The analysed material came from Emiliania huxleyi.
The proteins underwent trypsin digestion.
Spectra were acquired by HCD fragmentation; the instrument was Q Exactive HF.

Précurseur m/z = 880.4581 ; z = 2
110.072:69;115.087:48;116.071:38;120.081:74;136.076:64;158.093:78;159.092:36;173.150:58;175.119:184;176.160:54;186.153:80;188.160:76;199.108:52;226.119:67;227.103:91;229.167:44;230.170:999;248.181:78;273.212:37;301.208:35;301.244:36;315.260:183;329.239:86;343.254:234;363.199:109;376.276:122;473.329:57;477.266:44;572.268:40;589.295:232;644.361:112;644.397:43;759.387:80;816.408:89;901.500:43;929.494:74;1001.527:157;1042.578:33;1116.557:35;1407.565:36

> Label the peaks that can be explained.
y1 175.119
y3 363.199
y5 589.295
y9 1001.527
y10 1116.557
b1 343.254
b3 644.361
b4 759.387
b5 816.408
b6 929.494
b7 1042.578
y1-NH3 158.093
y5-NH3 572.268
a1 315.260
a6 901.500
int EP-CO 199.108
int EP 227.103
imm W 159.092
tag ion 230.170

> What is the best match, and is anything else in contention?
  [TMT6plex]-LWDDGIIEPESTR (prob. 99%)

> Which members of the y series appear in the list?
y1, y3, y5, y9 and y10.

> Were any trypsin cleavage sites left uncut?
Zero missed sites.